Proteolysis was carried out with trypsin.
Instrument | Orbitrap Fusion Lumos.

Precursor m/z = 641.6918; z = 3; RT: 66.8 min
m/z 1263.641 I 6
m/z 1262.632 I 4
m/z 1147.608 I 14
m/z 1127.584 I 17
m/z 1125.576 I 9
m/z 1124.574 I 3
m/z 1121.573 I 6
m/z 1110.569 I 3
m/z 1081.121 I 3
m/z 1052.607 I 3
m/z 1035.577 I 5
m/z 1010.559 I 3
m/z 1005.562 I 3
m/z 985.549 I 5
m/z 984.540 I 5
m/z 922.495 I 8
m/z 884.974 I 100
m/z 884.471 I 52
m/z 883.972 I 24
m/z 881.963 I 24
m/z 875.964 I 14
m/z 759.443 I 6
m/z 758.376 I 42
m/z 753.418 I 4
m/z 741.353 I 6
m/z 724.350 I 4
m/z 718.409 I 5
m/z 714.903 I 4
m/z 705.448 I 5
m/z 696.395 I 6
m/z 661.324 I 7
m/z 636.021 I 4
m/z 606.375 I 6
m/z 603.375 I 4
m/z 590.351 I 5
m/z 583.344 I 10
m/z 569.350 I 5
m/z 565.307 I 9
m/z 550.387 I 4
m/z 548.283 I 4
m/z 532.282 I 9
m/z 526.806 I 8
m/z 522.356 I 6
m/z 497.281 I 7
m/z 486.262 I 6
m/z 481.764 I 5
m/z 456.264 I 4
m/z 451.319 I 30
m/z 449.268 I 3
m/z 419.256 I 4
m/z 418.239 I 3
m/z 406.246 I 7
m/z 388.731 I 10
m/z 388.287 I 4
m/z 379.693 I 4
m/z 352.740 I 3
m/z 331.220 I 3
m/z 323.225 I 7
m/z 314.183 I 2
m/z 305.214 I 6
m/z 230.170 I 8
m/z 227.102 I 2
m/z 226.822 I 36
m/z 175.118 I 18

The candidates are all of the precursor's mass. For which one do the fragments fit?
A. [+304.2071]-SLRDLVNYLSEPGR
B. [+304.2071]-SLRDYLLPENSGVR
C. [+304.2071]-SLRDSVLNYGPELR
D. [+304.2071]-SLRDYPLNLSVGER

(B)

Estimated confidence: near certain
Ion assignments:
175.118: y1
305.214: cleaved tag
314.183: y3-NH3
331.220: b3^2
379.693: y7^2
388.731: b4^2
418.239: y4
526.806: b6^2
532.282: y5
548.283: int. LRDY
565.307: y10-H2O^2
583.344: b7^2
636.021: p-NH3^3
661.324: y6
696.395: b9^2
741.353: y7-NH3
753.418: b10^2
758.376: y7
922.495: b5-NH3
984.540: y9
985.549: y9 iso1
1035.577: b6-NH3
1052.607: b6
1147.608: y10
1262.632: y11
1263.641: y11 iso1